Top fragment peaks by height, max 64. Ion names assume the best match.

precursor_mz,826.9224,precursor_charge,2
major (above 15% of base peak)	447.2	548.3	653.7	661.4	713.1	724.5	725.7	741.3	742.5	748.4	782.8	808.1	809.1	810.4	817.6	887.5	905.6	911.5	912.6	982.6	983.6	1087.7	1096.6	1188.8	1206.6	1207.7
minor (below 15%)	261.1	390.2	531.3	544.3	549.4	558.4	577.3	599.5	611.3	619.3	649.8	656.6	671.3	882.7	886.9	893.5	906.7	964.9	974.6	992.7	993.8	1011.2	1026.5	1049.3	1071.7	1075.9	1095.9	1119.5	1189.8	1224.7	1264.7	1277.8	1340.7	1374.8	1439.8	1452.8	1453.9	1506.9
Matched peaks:
y2 +NK	261.1
y3 +E	390.2
y4 +G	447.2
y5 +T	548.3
y6 +I	661.4
y7 +S	748.4
y8 +Y	911.5
y9 +A	982.6
y11 +EL	1224.7
y13 +ID	1452.8
b5	558.4
b6 +L	671.3
b7 +A	742.5
b8 +Y	905.6
b11 +SIT	1206.6
b14 +GEN	1506.9
y5-NH3	531.3
y8-H2O	893.5
b7-H2O	724.5
b8-H2O	887.5
b9-H2O	974.6
b10-H2O	1087.7
b13-H2O	1374.8
y5 M+1	549.4
b7-H2O M+1	725.7
b8 M+1	906.7
y8 M+1	912.6
y9 M+1	983.6
y13 M+1	1453.9
Putative IDs:
#1 TVIDELAYSITGENK [99%]
Monoisotopic mass: 1651.8305 Da; Bond coverage: 12 of 14; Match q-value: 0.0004; Residues whose order the peaks leave open: T1-V2, I3-D4

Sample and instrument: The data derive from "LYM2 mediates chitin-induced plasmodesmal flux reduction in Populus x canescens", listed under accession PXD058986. organism=Populus tremula x Populus alba. Leaf extract chitin magnetic-bead pull-down, SDS-PAGE, excised gel region in-gel trypsin digest, C18 stage tip; nanoLC on Acclaim PepMap RSLC, Orbitrap Velos Pro, data-dependent top15 CID in ion trap (MaxQuant peak lists). The sample: strain: INRA 717-1B4; material: leaf; extract: chitin bead affinity pull-down, SDS-PAGE gel slice in-gel tryptic digest. Digestion enzyme: trypsin. The experiment used LTQ Orbitrap Velos as its mass spectrometer. Expect fragment mass errors of up to 0.5 m/z.